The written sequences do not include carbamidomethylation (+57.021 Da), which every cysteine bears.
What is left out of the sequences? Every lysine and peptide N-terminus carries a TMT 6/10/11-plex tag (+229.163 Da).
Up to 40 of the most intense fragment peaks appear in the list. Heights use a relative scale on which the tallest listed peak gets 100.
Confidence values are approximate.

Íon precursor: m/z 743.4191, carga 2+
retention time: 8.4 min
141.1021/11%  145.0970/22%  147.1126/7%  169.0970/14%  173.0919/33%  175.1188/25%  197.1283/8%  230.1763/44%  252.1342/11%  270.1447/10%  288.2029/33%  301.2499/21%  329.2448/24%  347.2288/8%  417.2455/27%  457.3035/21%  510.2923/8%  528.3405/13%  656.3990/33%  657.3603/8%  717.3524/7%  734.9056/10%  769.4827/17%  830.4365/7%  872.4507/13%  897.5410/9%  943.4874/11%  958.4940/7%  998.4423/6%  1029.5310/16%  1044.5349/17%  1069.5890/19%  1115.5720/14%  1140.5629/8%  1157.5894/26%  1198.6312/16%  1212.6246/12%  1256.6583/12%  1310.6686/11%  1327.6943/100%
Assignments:
m/z 175.1188: y1
m/z 288.2029: y2
m/z 329.2448: b1
m/z 417.2455: y3
m/z 457.3035: b2
m/z 528.3405: b3
m/z 656.3990: b4
m/z 717.3524: y6
m/z 734.9056: precursor-NH3(2+)
m/z 769.4827: b5
m/z 830.4365: y7
m/z 897.5410: b6
m/z 958.4940: y8
m/z 1029.5310: y9
m/z 1069.5890: b8
m/z 1140.5629: y10-NH3
m/z 1157.5894: y10
m/z 1198.6312: b9
Proposed peptides:
  VQAQIQGDEIR [very strong, 99%]
Mods: only the fixed ones | Monoisotopic mass: 1484.8150 Da | Precursor error: +5.8 ppm | Intensity explained: 44% | Cleavages seen: 9 of 10 | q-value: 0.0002 | Species: Escherichia coli | Order taken from the database: G7-D8

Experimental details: The material is from Escherichia coli. Conditions of this sample: strain: DH5-alpha; material: cell lysate digest; medium: LB broth. Digestion protease: trypsin. Instrument = Orbitrap Fusion; fragmentation = HCD.